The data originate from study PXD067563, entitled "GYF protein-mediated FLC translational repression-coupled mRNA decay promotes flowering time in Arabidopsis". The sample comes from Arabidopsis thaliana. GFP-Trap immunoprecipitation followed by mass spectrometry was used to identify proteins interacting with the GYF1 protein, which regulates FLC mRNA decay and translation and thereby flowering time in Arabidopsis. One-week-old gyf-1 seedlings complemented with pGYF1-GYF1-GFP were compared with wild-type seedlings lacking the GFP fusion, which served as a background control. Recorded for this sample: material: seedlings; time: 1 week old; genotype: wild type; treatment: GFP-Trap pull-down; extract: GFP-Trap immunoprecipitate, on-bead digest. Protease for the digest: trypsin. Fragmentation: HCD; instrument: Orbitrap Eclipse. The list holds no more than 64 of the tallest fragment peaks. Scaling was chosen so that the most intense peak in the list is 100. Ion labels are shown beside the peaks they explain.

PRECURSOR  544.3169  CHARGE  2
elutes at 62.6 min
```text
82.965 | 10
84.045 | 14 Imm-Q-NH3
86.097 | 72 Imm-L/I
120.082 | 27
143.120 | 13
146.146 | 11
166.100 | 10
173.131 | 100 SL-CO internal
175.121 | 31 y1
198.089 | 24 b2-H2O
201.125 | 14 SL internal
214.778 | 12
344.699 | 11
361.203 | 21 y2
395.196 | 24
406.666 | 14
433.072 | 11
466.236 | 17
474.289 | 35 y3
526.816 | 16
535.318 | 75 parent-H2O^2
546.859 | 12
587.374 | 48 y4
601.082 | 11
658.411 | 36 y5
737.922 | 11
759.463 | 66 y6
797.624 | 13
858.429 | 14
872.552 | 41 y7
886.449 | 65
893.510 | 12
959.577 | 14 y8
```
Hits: {"QSLTALIWR": "99%"}
Modified residues: none | Calculated monoisotopic mass: 1086.6186 Da | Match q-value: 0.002 | Specificity: one end was not made by the enzyme | Order not fixed by the main ion series: none